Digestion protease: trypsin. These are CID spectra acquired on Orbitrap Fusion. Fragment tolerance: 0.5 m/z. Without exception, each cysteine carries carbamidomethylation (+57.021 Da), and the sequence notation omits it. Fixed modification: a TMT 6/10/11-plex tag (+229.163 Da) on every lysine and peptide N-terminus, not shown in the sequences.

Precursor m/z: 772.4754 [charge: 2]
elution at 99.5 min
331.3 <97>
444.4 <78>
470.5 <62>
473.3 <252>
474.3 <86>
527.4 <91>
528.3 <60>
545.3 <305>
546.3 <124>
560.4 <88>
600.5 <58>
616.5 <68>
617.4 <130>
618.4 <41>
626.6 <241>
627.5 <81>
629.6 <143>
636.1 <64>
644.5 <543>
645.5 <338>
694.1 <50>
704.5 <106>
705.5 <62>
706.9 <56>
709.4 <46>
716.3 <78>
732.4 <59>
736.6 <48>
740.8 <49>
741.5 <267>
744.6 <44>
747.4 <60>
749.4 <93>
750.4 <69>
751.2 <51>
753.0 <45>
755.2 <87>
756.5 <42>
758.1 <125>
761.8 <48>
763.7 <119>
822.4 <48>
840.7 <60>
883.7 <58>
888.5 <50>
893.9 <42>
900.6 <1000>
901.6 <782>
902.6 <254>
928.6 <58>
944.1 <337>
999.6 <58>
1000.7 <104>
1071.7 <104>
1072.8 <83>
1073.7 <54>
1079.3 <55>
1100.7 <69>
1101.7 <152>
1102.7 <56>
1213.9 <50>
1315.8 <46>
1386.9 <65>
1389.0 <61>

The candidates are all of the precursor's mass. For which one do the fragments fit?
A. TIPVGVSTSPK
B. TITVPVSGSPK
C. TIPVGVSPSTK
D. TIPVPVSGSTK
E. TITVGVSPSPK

Option: B; peptide: TITVPVSGSPK.

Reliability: 99%
Marked peaks: 473.3 -> y2 +PK, 560.4 -> y3 +S, 617.4 -> y4 +G, 704.5 -> y5 +S, 900.6 -> y7 +PV, 999.6 -> y8 +V, 1100.7 -> y9 +T, 1213.9 -> y10 +I, 331.3 -> b1 +T, 444.4 -> b2 +I, 545.3 -> b3 +T, 644.5 -> b4 +V, 741.5 -> b5 +P, 840.7 -> b6 +V, 1071.7 -> b9 +SGS, 600.5 -> y4-NH3, 527.4 -> b3-H2O, 626.6 -> b4-H2O, 616.5 -> a4, 763.7 -> precursor-H2O++, 474.3 -> y2 isotope, 546.3 -> b3 isotope, 618.4 -> y4 isotope, 627.5 -> b4-H2O isotope, 705.5 -> y5 isotope, 1072.8 -> b9 isotope